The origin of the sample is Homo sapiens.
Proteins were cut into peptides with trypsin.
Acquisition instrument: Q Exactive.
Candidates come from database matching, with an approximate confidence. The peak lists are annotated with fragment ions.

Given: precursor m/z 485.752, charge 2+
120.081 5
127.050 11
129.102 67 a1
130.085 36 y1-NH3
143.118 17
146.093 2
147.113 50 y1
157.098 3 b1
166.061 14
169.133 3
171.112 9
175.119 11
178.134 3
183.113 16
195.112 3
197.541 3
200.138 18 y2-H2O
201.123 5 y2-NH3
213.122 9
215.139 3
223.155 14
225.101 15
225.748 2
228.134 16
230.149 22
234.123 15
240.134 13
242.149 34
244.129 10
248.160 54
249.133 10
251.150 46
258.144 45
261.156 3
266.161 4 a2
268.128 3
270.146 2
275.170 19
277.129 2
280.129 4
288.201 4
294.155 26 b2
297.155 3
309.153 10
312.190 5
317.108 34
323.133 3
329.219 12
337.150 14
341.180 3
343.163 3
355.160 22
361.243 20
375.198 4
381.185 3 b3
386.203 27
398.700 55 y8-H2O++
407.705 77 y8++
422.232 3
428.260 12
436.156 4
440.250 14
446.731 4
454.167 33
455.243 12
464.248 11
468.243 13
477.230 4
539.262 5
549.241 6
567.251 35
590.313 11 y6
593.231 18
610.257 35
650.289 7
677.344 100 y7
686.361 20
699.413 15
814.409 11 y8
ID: (+43.01)-LHSPTSSAK, 85%
Mods: carbamylation on the N-terminus | Formula: C40H67N13O15 | Monoisotopic mass: 969.4880 Da | Intensity explained: 35% | From protein: TBC1 domain family member 8B (TBC1D8B, Q0IIM8) | Taxon: Homo sapiens | Observed mass: 969.489 Da